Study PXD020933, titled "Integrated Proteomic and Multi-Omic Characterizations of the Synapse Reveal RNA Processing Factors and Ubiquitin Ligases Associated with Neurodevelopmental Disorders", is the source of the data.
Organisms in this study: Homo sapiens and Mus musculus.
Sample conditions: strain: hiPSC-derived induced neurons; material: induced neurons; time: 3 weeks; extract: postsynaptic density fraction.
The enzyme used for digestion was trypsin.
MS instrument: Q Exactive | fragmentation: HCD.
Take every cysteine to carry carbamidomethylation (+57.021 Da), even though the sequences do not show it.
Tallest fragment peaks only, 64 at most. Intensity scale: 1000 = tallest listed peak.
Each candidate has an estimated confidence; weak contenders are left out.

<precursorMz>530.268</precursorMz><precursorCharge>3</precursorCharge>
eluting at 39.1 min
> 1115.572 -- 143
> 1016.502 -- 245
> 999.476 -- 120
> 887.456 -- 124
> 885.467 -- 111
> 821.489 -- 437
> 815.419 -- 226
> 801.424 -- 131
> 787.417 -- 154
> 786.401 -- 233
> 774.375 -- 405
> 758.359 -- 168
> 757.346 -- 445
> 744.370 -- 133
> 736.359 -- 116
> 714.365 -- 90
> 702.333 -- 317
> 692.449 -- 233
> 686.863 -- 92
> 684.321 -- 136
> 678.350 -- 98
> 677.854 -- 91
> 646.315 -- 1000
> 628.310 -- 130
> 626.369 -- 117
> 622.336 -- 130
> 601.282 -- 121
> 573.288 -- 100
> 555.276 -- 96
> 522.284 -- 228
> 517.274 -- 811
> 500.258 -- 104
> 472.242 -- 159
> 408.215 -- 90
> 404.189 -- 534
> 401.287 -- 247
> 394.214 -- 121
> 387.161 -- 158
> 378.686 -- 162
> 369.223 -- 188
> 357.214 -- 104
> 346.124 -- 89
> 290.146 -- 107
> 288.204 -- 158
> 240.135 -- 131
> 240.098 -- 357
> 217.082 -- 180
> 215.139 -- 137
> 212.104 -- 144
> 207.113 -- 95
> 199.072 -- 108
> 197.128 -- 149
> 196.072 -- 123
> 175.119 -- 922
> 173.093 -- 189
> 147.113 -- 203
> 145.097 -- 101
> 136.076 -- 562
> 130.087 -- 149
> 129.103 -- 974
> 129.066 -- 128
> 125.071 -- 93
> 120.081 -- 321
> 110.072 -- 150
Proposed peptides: {"TN(deam)EKVELQELNDR": "99%"}
Formula: C65H109N19O27
Peak identities:
175.119,y1
199.072,b2-H2O
217.082,b2
290.146,y2
346.124,b3
357.214,EKV internal
378.686,y6-H2O^2
387.161,y3-NH3
404.189,y3
408.215,b7^2
472.242,b8^2
517.274,y4
555.276,b5-H2O
573.288,b5
622.336,y10^2
628.310,y5-H2O
646.315,y5
677.854,y11-H2O^2
678.350,y11-NH3^2
684.321,b6-H2O
686.863,y11^2
702.333,b6
744.370,y12^2
757.346,y6-NH3
774.375,y6
787.417,a7
815.419,b7
887.456,y7
999.476,y8-NH3
1016.502,y8
1115.572,y9